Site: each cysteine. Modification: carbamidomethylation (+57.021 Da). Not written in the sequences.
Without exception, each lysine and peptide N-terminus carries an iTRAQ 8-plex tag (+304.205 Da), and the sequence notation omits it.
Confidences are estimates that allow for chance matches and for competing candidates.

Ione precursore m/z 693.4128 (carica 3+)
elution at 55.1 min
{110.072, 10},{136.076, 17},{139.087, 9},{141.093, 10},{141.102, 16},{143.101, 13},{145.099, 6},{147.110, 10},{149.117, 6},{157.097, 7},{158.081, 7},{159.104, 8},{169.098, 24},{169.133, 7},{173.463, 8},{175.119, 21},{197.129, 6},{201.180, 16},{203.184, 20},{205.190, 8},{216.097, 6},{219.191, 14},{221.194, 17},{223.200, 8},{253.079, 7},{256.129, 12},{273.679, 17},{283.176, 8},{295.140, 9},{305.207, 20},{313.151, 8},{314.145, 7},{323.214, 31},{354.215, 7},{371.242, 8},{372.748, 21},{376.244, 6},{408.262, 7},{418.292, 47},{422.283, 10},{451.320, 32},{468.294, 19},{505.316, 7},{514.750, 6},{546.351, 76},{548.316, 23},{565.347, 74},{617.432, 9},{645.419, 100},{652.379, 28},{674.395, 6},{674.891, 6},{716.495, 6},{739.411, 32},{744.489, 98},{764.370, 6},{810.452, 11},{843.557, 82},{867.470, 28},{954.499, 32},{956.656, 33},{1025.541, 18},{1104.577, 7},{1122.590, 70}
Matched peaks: {"175.119": "y1", "371.242": "y3", "468.294": "y4", "565.347": "y5", "283.176": "y5²⁺", "652.379": "y6", "739.411": "y7", "810.452": "y8", "867.470": "y9", "954.499": "y10", "1025.541": "y11", "1122.590": "y12", "418.292": "b1", "546.351": "b2", "645.419": "b3", "744.489": "b4", "843.557": "b5", "956.656": "b6", "354.215": "y3-NH3", "548.316": "y5-NH3", "1104.577": "y12-H2O", "617.432": "a3", "716.495": "a4", "141.102": "internal PA-CO", "169.098": "internal PA", "169.133": "internal PV-CO", "197.129": "internal PV", "216.097": "internal ASG", "256.129": "internal PAS", "313.151": "internal PASG"}
What it could be: {"IQVVVLPASGASSPPPVR": "99%"}
Modified residues: only the fixed ones; Molecular formula: C87[13C]7H160N25[15N]O26; Theoretical neutral mass: 2077.2202 Da; Error: -1.8 ppm; Intensity explained: 70%; Backbone bonds with an ion: 16 of 17; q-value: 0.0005; Order not shown by the fragments: P16-V17

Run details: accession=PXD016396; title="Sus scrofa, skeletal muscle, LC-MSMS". Derived from Sus scrofa domesticus. Conditions of this sample: run type: fraction series; strain: Duroc x Landrace x Large White crossbred; material: longissimus dorsi skeletal muscle; multiplexed diets: control (1.31% lysine), lysine deficiency (0.83% lysine), lysine rescue, pooled reference; fraction: 14. enzyme=trypsin. Mass spectrometer Orbitrap Fusion, fragmentation HCD.